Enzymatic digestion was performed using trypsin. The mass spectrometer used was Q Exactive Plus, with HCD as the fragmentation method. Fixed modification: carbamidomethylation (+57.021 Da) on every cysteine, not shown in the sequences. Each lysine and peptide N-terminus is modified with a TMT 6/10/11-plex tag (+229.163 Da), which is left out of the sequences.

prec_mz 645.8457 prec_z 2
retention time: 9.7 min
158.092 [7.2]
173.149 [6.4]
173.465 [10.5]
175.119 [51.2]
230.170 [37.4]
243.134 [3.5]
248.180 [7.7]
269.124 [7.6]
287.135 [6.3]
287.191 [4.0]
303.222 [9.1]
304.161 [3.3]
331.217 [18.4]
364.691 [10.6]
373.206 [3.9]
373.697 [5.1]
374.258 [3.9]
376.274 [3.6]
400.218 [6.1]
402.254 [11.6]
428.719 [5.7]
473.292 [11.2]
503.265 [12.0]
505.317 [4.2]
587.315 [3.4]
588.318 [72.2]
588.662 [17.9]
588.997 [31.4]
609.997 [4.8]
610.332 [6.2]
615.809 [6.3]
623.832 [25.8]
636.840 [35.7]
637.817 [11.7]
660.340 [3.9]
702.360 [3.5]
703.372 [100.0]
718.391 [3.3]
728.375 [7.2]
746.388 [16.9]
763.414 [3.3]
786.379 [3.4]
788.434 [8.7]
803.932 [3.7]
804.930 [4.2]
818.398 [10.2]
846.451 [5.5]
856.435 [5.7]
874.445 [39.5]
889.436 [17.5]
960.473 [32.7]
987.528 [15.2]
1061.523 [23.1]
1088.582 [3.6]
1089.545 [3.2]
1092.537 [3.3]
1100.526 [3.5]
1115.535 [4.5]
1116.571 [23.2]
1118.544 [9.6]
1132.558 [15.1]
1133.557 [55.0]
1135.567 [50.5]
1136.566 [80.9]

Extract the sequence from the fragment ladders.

For precursor m/z 645.8457 and charge 2+: neutral mass 1289.677 Da.

y series, C-terminal residue first, counted from water plus a proton (19.018):
y1 175.119: +156.101 = R
y2 304.161: +129.042 = E
y ion 703.372: +399.211 = a gap of unknown composition
y ion 818.398: +115.026 = D
y ion 889.436: +71.038 = A
y ion 960.473: +71.037 = A
From the end of the y ladder to the whole peptide (MH+): 330.21 = T with the terminal +229.16

Stepping through the b ions from the N-terminus, beginning from a proton (1.007):
b1 331.217: +330.210 = T with the terminal +229.16
b2 402.254: +71.037 = A
b3 473.292: +71.038 = A
b4 588.318: +115.026 = D
b6 746.388: +158.070 = possibly A + S, or G + T
b7 874.445: +128.057 = Q
b8 987.528: +113.083 = L/I
b9 1116.571: +129.043 = E
Between the last b ion and the whole peptide (MH+ - H2O): 156.10 = R

Result: TAAD[158.070 Da]QLER, incomplete where a mass is shown. L is written for L/I.

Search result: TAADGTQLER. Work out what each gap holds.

Gap 158.070 -> GT (158.069)
Total: 1289.678 Da calculated, 1289.677 Da from the precursor.

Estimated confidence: 99%
Labelled peaks:
y6: 703.372
b4: 588.318
y1: 175.119
b7: 874.445
intact tag: 230.170
parent-H2O++: 636.840
y9: 960.473
b9: 1116.571
b1: 331.217
y8: 889.436
b6: 746.388
b8: 987.528
b2: 402.254
b3: 473.292
y7: 818.398
a1: 303.222
y1-NH3: 158.092
b6-H2O: 728.375
y2-NH3: 287.135
y3-NH3: 400.218
b7-H2O: 856.435
a7: 846.451
a2: 374.258
a9: 1088.582
int(LE): 243.134
a6: 718.391
y2: 304.161